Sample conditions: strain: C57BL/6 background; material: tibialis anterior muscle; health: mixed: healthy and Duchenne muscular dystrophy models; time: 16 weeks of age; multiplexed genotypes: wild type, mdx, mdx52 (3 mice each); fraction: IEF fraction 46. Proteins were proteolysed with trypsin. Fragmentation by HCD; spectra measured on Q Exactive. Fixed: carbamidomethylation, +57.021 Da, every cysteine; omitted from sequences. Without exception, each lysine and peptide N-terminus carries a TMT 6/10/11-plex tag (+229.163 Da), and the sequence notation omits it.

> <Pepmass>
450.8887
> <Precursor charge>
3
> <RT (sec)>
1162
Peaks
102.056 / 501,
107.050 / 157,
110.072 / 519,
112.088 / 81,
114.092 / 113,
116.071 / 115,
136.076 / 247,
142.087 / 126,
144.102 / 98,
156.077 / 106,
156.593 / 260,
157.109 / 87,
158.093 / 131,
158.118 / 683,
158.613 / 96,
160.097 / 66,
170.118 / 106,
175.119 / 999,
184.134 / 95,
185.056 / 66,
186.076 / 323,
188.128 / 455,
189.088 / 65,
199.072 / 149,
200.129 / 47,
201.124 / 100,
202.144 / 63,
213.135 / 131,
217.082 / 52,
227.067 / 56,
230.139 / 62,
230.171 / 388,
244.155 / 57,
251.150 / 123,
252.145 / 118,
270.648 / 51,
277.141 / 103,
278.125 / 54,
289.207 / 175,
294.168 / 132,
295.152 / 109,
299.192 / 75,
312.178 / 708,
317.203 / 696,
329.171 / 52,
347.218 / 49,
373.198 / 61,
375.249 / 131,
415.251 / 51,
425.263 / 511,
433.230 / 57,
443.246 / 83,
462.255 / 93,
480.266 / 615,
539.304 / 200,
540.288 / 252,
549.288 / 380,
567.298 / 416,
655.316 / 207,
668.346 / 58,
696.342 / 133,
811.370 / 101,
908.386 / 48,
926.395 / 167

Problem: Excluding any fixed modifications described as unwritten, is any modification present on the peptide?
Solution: Negative.

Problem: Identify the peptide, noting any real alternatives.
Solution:
#1 SYSEDDIHR, probability 99%

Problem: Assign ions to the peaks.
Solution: [(102.056, "imm E"), (110.072, "imm H"), (112.088, "imm R-17"), (136.076, "imm Y"), (156.593, "y2^2+"), (157.109, "y1-18"), (158.093, "y1-17"), (175.119, "y1"), (189.088, "int(SE-28)"), (199.072, "int(SE-18)"), (213.135, "y3^2+"), (217.082, "int(SE)"), (230.171, "cleaved tag"), (251.150, "int(IH)"), (270.648, "y4^2+"), (289.207, "a1"), (294.168, "y2-18"), (295.152, "y2-17"), (312.178, "y2"), (317.203, "b1"), (425.263, "y3"), (462.255, "b2-18"), (480.266, "b2"), (539.304, "a3"), (540.288, "y4"), (549.288, "b3-18"), (567.298, "b3"), (655.316, "y5"), (668.346, "a4"), (696.342, "b4"), (811.370, "b5"), (908.386, "b6-18"), (926.395, "b6")]

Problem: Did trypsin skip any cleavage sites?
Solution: None were missed.

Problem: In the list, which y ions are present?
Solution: y1, y2, y3, y4 and y5.

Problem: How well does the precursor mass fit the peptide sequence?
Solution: From the calculated m/z, 450.8878, an error of +2.1 ppm follows.